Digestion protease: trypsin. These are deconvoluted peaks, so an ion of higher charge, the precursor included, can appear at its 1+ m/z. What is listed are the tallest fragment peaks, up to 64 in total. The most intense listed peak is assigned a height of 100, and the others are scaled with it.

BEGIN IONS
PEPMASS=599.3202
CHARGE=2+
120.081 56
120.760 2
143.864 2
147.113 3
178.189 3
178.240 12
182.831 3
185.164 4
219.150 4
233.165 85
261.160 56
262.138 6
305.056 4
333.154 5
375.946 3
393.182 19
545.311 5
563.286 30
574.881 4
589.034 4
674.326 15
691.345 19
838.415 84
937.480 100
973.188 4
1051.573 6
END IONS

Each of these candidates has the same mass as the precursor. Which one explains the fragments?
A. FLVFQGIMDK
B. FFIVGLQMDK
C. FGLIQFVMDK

Answer: A
Per candidate, the matched b and y ions number 8 for A, 4 for B and 3 for C.

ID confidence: near certain
Identified fragments: 147.11 y1 | 262.14 y2 | 393.18 y3 | 563.29 y5 | 691.35 y6 | 838.42 y7 | 937.48 y8 | 261.16 b2 | 233.17 a2 | 333.15 FQG internal | 120.08 imm F